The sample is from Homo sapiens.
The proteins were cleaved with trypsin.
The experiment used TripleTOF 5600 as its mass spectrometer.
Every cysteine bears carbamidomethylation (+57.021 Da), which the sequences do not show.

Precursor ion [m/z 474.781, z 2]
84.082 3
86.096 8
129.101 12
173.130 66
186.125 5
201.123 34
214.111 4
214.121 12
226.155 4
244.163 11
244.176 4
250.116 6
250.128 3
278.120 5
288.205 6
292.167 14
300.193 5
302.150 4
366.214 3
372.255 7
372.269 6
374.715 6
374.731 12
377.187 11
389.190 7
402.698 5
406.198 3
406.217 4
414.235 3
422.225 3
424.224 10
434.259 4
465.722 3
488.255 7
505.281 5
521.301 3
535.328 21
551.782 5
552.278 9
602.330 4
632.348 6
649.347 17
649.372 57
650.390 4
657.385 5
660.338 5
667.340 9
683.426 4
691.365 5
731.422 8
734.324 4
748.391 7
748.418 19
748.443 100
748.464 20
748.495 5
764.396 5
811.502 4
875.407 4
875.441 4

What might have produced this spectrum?
#1 SIVNYKPK, 99%

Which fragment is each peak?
{"748.443": "y6", "173.130": "a2", "649.372": "y5", "201.123": "b2", "535.328": "y4", "292.167": "int. YK", "129.101": "y1-H2O", "214.121": "int. VN", "244.163": "y2", "731.422": "y6-NH3", "86.096": "Imm-L/I", "372.255": "y3", "374.715": "y6++", "632.348": "y5-NH3", "505.281": "int. VNYK", "186.125": "int. VN-CO", "300.193": "b3", "226.155": "y2-H2O", "366.214": "y6-NH3++", "414.235": "b4", "84.082": "Imm-K-NH3"}

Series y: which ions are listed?
y2, y3, y4, y5 and y6.

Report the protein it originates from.
Alpha-actinin-1 (ACTN1, P12814), residues 677 to 684.

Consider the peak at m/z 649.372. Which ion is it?
m/z 649.372 is identified as y5, representing the last 5 residues (NYKPK), charge 1+.

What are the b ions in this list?
b2, b3 and b4.